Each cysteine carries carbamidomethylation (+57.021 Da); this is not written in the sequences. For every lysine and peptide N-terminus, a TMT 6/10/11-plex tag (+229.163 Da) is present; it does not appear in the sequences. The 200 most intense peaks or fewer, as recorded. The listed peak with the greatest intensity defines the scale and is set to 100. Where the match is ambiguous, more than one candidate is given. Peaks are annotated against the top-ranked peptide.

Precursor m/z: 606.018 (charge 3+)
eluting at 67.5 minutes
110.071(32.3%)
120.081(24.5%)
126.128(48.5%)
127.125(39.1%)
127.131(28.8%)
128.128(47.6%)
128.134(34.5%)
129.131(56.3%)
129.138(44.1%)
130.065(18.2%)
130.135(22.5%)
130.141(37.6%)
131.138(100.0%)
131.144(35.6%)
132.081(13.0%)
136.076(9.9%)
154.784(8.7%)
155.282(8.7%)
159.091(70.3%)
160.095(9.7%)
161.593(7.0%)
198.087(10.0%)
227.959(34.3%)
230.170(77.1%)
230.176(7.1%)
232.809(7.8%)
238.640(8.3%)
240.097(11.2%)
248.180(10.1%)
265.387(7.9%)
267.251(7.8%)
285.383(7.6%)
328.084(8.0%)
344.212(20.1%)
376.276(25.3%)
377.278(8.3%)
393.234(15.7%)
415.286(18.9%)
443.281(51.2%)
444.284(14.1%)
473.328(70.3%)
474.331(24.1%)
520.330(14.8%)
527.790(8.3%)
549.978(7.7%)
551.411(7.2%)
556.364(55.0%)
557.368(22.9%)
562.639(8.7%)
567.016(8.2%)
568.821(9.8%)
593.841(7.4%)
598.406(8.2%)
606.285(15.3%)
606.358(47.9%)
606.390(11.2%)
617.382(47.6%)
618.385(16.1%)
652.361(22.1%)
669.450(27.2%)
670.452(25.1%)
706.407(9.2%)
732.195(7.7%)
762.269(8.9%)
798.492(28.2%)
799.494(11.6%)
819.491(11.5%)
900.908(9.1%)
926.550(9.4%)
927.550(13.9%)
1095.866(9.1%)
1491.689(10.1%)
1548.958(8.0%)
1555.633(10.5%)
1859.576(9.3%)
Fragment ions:
y1 +K	376.276
y2 +P	473.328
y4 +GS	617.382
b1 +N	344.212
b2 +V	443.281
b3 +I	556.364
b4 +I	669.450
b5 +E	798.492
b6 +Q	926.550
a2	415.286
imm W	159.091
whole tag	230.170
tag reporter	126.128
tag reporter	127.125
tag reporter	127.131
tag reporter	128.128
tag reporter	128.134
tag reporter	129.131
tag reporter	129.138
tag reporter	130.135
tag reporter	130.141
tag reporter	131.138
tag reporter	131.144
imm W+i	160.095
y1+i	377.278
b2+i	444.284
y2+i	474.331
b3+i	557.368
y4+i	618.385
b5+i	799.494
Assignment: NVIIEQSWGSPK
Confidence: confident, 99%
PTMs: only the fixed ones
Chemical formula: C77[13C]8H136N18[15N]2O23
Calculated monoisotopic mass: 1815.0296 Da
Matched intensity: 66%
Bond coverage: 9 of 11
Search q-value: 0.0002
Observed mass: 1815.032 Da

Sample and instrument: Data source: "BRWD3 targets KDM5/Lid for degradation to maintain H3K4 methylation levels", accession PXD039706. Sample origin: Drosophila melanogaster. Conditions of this sample: material: embryos; time: 18-24 h after egg laying; extract: anti-HA immunoprecipitation; mixed conditions: BRWD3-HA IP and Oregon-R control IP, 3 replicates each. Proteins were digested with trypsin. Data were collected with HCD fragmentation on Orbitrap Fusion.